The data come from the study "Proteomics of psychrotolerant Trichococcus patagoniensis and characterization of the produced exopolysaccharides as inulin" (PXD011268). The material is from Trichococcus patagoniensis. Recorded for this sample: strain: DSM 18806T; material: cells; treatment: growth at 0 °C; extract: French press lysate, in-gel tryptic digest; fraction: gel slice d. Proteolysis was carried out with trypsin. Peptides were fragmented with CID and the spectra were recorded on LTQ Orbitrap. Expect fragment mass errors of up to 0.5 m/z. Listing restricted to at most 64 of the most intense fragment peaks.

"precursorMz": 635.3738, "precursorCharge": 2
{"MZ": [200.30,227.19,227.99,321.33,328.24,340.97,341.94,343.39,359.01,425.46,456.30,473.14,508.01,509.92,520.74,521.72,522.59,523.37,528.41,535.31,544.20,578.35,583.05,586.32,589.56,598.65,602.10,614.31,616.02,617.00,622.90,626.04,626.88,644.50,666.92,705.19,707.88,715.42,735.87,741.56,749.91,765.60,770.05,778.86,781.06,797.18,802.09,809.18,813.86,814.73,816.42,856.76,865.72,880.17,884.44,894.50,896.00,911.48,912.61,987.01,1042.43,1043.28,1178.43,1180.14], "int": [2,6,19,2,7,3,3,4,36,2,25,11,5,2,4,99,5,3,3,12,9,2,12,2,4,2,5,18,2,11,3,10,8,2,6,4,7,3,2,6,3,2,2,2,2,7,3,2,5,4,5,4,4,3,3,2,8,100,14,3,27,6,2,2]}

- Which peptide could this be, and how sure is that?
  NIMPVLEVKAR
ID confidence: 99%
Close rivals: none in contention

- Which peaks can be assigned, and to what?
    227.99 b2
  340.97 b3-H2O
  341.94 b3-NH3
  359.01 b3
  456.30 y8(2+) or b4
  473.14 y4
  521.72 y9(2+)
  578.35 y10(2+)
  602.10 y5
  626.04 parent-H2O(2+)
  715.42 y6
  911.48 y8
  912.61 y8 isotope
  1042.43 y9
  1043.28 y9 isotope

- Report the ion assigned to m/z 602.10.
  It is y5 at m/z 602.10: the last 5 residues (EVKAR), charge 1+.

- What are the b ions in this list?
  b2 and b3.

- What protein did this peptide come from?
  Small ribosomal subunit protein uS7 (rpsG, A0A2T5IPA7), residues 68 to 78.